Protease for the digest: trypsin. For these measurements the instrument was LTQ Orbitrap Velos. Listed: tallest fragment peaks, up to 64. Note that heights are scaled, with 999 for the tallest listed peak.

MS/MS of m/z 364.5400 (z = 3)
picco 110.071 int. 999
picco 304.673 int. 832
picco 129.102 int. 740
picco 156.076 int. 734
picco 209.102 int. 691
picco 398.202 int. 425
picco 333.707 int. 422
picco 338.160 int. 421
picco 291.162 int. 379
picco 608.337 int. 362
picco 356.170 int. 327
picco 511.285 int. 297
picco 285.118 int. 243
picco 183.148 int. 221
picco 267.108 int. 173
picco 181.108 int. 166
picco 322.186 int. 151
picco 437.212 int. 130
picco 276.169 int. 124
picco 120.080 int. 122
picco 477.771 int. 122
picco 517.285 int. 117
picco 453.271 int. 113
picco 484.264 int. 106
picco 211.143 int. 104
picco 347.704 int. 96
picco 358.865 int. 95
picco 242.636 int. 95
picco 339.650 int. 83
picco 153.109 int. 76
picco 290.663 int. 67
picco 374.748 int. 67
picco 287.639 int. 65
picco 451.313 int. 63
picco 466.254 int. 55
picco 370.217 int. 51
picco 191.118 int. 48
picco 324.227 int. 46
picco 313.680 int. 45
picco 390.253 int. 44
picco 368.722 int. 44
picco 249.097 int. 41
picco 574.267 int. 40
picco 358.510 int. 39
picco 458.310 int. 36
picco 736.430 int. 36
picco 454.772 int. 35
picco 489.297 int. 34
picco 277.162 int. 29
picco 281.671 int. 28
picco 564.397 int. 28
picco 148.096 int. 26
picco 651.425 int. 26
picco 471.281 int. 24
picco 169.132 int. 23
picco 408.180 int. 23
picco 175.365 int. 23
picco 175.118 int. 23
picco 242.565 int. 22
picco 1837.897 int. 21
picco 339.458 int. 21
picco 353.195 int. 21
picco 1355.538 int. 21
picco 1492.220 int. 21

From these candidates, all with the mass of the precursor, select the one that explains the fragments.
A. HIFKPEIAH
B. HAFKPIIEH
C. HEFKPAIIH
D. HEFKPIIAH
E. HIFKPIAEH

B

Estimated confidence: 0.99
Interpreted peaks: 156.076 = y1; 285.118 = y2; 398.202 = y3; 511.285 = y4; 608.337 = y5; 304.673 = y5++; 736.430 = y6; 368.722 = y6++; 477.771 = y8++; 209.102 = b2; 356.170 = b3; 484.264 = b4; 242.636 = b4++; 291.162 = b5++; 347.704 = b6++; 267.108 = y2-H2O; 338.160 = b3-H2O; 466.254 = b4-H2O; 181.108 = a2; 358.865 = precursor-NH3+++; 183.148 = internal PI-CO; 211.143 = internal PI; 276.169 = internal FK; 324.227 = internal PII; 453.271 = internal PIIE; 110.071 = imm H; 120.080 = imm F